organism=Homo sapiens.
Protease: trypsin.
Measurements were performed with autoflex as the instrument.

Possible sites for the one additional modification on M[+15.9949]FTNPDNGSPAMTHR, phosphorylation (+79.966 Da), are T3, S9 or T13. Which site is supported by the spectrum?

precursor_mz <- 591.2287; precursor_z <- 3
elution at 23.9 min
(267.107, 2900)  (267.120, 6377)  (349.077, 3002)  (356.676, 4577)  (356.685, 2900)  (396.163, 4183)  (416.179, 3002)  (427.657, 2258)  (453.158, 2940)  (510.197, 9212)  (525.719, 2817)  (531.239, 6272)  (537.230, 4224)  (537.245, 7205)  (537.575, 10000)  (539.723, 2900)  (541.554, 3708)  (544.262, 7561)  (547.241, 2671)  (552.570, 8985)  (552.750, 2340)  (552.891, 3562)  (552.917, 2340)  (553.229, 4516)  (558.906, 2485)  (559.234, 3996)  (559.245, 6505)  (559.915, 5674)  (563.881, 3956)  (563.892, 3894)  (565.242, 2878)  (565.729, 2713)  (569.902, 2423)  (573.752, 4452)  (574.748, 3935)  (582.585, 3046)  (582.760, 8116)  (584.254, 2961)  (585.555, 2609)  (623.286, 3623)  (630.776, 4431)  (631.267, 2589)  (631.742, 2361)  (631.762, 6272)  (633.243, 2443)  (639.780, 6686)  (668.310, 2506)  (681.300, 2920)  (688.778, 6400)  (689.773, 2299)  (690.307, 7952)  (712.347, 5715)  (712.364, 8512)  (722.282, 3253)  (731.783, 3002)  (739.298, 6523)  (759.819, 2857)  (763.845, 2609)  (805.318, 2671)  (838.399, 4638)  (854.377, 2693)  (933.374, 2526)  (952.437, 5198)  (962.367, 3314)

The modification is placed on S9, which gives M[+15.9949]FTNPDNGS[+79.9663]PAMTHR. A modification at S9 accounts for y6(2+) at 356.685, y4 at 544.262 and y6 at 712.364, whereas one at T13 does not. Judged by b4 at 510.197, y11(2+) at 631.762 and y12(2+) at 688.778, the fit is to S9 and not to T3.

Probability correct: 99%
Peak labels: a2 = 267.120; y6(2+) = 356.685; b3 = 396.163; b4 = 510.197; y9(2+) = 525.719; y4 = 544.262; y11-98(2+) = 582.760; parent-17(3+) = 585.555; y11(2+) = 631.762; y12-98(2+) = 639.780; y12(2+) = 688.778; y13-98(2+) = 690.307; y6 = 712.364; b6 = 722.282; y13(2+) = 739.298; y14-98(2+) = 763.845; y8-98 = 838.399; y9-98 = 952.437; b9-98 = 962.367